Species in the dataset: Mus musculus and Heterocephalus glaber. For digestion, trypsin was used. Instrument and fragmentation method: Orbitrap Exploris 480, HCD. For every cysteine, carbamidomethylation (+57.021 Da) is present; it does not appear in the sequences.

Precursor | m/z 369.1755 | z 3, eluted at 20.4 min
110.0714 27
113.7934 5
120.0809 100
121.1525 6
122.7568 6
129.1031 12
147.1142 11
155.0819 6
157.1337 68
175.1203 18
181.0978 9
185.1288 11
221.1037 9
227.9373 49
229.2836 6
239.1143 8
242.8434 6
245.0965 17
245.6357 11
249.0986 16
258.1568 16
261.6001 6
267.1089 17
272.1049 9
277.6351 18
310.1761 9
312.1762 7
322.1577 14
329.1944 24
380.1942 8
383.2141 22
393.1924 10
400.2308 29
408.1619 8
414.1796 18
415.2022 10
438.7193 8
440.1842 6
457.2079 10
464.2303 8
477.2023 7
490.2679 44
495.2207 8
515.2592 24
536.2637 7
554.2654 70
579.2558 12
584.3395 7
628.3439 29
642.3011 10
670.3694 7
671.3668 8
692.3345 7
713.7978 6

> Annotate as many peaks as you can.
175.1203 y1 | 322.1577 y2 | 393.1924 y3 | 464.2303 y4 | 579.2558 y5 | 692.3345 y6 | 415.2022 y7^2+ | 414.1796 b3 | 258.1568 y2-64 | 329.1944 y3-64 | 400.2308 y4-64 | 515.2592 y5-64 | 628.3439 y6-64 | 380.1942 internal EHL | 495.2207 internal EHLD | 110.0714 imm. H | 120.0809 imm. F

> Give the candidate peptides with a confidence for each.
FEHLDAAM(ox)R
Assignment confidence: confident, 99%
Also possible: none close